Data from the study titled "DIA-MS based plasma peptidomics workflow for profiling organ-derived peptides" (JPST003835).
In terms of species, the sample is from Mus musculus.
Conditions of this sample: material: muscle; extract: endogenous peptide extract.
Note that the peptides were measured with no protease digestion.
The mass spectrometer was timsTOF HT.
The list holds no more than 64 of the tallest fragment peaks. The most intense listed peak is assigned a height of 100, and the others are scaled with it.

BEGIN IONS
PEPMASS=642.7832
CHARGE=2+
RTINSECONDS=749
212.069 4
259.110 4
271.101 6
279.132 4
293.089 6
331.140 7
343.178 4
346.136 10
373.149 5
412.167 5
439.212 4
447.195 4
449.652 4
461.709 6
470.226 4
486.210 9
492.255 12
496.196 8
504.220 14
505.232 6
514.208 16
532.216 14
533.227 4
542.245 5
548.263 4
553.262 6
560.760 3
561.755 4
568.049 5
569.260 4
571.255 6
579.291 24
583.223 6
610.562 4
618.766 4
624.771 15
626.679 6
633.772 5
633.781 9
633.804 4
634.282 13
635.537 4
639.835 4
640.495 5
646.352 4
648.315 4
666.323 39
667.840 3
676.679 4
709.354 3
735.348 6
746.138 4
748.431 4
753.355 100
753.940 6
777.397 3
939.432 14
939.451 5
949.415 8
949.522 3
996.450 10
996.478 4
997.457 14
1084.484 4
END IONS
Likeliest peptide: GSGSGWSSSRGPY 0.99
Mods: none; Error: -1.0 ppm; Explained intensity: 61%; From protein: Hornerin (HRNR, Q86YZ3); Taxon: Homo sapiens
Explained peaks: 271.101 = b4-H2O, 279.132 = y2, 331.140 = SGW internal, 346.136 = b5, 461.709 = y8-NH3++, 470.226 = y8++, 492.255 = y4, 504.220 = a6, 514.208 = b6-H2O, 532.216 = b6, 542.245 = y10++, 561.755 = y11-H2O++, 579.291 = y5, 633.781 = precursor-H2O++, 634.282 = precursor-NH3++, 648.315 = y6-H2O, 666.323 = y6, 735.348 = y7-H2O, 753.355 = y7, 939.432 = y8, 949.415 = b10, 996.450 = y9